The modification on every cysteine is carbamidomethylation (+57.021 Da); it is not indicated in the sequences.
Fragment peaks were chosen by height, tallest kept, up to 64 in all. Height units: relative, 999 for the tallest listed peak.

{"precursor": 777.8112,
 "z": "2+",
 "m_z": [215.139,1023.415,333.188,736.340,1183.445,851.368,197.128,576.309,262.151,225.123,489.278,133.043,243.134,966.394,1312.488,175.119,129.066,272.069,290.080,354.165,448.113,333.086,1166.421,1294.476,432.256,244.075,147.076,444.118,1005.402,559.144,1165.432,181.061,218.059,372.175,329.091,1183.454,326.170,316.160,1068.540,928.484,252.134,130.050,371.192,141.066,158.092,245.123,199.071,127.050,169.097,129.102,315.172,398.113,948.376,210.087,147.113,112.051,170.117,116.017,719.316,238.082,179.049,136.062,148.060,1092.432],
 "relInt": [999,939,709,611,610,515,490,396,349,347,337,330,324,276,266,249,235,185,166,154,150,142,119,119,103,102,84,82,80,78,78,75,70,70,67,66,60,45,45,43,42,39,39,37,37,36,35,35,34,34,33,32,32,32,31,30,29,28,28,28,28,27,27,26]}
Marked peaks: 133.04 -> C(cam) immonium, 158.09 -> y1-NH3, 175.12 -> y1, 215.14 -> a2, 218.06 -> internal CG, 225.12 -> b2-H2O, 243.13 -> b2, 245.12 -> y2-NH3, 262.15 -> y2, 272.07 -> internal EC-H2O, 290.08 -> internal EC, 316.16 -> y3-NH3, 333.09 -> internal CGD, 333.19 -> y3, 354.17 -> b3-H2O, 372.18 -> b3, 432.26 -> y4, 448.11 -> internal CGDD, 489.28 -> y5, 576.31 -> y6, 719.32 -> y7-NH3, 736.34 -> y7, 851.37 -> y8, 948.38 -> y9-H2O, 966.39 -> y9, 1005.40 -> y10-H2O, 1023.42 -> y10, 1165.43 -> y11-H2O, 1166.42 -> y11-NH3, 1183.45 -> y11, 1294.48 -> y12-H2O, 1312.49 -> y12
Proposed peptide: ELECGDDCSGVASR
How sure: 0.99
PTMs: only the fixed ones
Elemental formula: C58H95N19O27S2
Calculated mass: 1553.6086 Da
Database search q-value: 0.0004

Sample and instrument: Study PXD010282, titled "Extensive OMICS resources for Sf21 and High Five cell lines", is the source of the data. Organisms in this study: Spodoptera frugiperda and Trichoplusia ni. Protease for the digest: trypsin. Processing: isotope clusters collapsed and converted to charge 1; other peaks left as measured.